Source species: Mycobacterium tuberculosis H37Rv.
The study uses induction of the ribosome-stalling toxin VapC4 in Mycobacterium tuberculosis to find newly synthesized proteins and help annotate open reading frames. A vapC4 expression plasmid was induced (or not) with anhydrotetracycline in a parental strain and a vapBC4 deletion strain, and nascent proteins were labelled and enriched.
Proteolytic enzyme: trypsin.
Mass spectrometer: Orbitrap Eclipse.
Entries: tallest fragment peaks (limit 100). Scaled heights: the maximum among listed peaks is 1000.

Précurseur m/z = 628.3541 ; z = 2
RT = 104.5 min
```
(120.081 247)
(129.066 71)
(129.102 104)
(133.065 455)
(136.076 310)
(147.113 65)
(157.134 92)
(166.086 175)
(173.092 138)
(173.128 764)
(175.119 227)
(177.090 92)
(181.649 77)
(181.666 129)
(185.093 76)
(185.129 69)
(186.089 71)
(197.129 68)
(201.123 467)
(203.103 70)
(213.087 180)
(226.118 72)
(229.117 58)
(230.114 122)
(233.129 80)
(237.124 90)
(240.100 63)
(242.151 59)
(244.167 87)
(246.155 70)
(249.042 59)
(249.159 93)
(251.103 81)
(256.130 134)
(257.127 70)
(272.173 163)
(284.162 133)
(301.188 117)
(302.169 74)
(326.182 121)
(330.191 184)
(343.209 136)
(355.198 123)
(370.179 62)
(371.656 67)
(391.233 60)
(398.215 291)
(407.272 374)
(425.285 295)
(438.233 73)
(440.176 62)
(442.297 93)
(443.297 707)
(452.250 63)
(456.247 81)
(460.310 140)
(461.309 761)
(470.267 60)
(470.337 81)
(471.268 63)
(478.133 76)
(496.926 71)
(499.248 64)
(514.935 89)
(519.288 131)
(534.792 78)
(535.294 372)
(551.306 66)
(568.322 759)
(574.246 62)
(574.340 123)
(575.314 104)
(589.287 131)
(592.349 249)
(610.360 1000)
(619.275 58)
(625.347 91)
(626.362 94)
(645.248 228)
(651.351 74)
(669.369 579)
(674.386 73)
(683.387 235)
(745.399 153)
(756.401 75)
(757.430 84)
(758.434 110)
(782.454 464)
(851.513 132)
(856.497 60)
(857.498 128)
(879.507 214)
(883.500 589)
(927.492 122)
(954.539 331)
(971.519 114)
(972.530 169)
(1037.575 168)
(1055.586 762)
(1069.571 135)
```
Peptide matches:
1. TVTATLTPQPAR, 99%
Formula: C54H94N16O18
Bonds covered: 10 of 11
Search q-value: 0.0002
Peak identities: 173.128 -> a(2), 1055.586 -> y(10), 568.322 -> y(5), 883.500 -> y(8), 669.369 -> y(6), 201.123 -> b(2), 782.454 -> y(7), 954.539 -> y(9), 175.119 -> y(1), 1037.575 -> y(10)-18, 343.209 -> y(3), 284.162 -> b(3)-18, 519.288 -> y(10)-18^2, 355.198 -> b(4)-18, 326.182 -> y(3)-17, 456.247 -> b(5)-18, 302.169 -> b(3), 651.351 -> y(6)-18, 246.155 -> y(2), 471.268 -> y(4)